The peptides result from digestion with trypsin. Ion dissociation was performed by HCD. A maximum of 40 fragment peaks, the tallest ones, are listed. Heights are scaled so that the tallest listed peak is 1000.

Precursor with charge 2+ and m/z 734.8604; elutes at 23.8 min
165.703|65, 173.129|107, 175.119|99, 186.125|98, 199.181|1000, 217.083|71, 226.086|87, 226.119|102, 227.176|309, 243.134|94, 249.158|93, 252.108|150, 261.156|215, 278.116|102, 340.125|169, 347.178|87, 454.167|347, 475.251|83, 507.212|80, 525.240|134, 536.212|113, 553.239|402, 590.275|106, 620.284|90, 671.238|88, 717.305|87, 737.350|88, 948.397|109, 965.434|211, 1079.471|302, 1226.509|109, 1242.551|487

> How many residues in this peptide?
It contains 12 residues.

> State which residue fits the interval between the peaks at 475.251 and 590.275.
The residue mass of aspartate (D) is 115.027, which matches the gap of 115.024.

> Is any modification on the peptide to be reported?
Negative.

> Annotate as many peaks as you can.
261.16: y2 +NK | 475.25: y4 +DV | 590.28: y5 +D | 737.35: y6 +F | 965.43: y8 +NN | 1079.47: y9 +N | 1242.55: y10 +Y | 227.18: b2 +II | 948.40: y8-NH3 | 199.18: a2 | 278.12: int(YN)

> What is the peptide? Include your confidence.
IIYNNNFDDVNK (high, 99%)

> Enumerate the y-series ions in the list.
y2, y4, y5, y6, y8, y9 and y10.